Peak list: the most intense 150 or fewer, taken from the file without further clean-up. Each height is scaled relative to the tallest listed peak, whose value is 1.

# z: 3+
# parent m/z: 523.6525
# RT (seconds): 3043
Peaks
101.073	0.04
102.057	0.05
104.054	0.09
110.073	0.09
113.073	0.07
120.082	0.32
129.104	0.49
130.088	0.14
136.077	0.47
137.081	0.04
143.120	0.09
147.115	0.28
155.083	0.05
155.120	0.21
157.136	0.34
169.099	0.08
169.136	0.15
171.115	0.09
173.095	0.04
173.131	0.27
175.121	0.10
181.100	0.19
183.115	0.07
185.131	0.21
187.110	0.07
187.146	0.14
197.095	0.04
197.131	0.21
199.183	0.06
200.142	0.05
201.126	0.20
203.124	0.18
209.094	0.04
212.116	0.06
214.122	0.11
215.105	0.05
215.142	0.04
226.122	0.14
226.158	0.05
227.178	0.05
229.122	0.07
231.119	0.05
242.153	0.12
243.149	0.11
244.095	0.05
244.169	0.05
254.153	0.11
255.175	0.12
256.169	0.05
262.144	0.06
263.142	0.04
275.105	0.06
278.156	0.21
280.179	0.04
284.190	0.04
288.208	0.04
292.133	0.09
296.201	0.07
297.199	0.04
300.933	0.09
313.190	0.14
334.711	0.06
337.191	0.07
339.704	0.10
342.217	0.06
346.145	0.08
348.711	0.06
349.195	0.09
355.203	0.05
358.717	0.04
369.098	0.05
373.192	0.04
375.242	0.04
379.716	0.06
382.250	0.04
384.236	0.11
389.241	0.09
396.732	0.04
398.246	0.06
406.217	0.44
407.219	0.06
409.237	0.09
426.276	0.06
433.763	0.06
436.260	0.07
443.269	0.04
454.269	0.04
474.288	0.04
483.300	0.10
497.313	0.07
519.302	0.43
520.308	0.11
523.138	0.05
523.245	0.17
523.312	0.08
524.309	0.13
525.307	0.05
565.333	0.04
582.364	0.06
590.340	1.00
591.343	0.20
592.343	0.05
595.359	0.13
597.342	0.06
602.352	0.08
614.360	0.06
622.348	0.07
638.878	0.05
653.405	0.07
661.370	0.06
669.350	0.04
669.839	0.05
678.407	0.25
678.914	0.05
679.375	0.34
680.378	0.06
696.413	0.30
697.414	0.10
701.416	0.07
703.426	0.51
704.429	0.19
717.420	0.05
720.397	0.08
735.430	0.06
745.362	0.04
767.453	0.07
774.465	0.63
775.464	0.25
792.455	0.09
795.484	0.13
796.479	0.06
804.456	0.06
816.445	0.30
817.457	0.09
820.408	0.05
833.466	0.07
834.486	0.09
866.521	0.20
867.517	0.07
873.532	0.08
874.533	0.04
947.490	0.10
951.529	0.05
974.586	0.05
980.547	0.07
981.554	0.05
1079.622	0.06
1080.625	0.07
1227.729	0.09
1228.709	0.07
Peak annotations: 104.054 immonium M, 129.104 y1-H2O, 130.088 y1-NH3, 143.120 internal-VA-CO, 147.115 y1, 155.083 internal-PG, 157.136 internal-AI-CO, 171.115 internal-VA, 173.131 internal-VT-CO, 183.115 internal-VT-H2O, 185.131 internal-AI, 197.095 b2-NH3, 201.126 internal-VT, 214.122 b2, 226.158 internal-KP, 242.153 internal-ALG, 243.149 internal-NK, 254.153 internal-PGV, 256.169 internal-AIA, 278.156 y2, 313.190 internal-ALGA, 339.704 b7-H2O 2+, 342.217 b3, 348.711 b7 2+, 349.195 y3, 355.203 internal-PGVT, 373.192 internal-LGAM, 382.250 internal-KPGV, 389.241 b8-H2O 2+, 398.246 b8 2+, 406.217 y4, 407.219 y4 M+1, 433.763 b9 2+, 454.269 internal-PGVTV, 519.302 y5, 520.308 y5 M+1, 525.307 internal-PGVTVA, 582.364 b12 2+, 590.340 y6, 591.343 y6 M+1, 592.343 y6 M+2, 595.359 b6, 696.413 b7, 697.414 b7 M+1, 703.426 y7, 704.429 y7 M+1, 774.465 y8, 775.464 y8 M+1, 795.484 b8, 866.521 b9, 867.517 b9 M+1, 873.532 y9, 874.533 y9 M+1, 974.586 y10, 1227.729 y13
Best hit: VNKPGVTVAIALGAMK (prob. 99%)
Modifications: none; Calculated mass: 1567.9120 Da; Mass error: +15.1 ppm; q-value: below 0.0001; Residues whose order the peaks leave open: V1-N2, P4-V6
Probably co-isolated: VMDVQWIR (2+, m/z 523.78): 175.121 y1, 231.119 b2, 288.208 y2, 346.145 b3, 474.288 y3, 602.352 y4, 701.416 y5, 816.445 y6, 947.490 y7

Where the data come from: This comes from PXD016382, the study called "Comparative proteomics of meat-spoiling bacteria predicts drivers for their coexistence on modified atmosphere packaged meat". Digested with trypsin. Spectra were acquired by HCD fragmentation; the instrument was Q Exactive HF-X.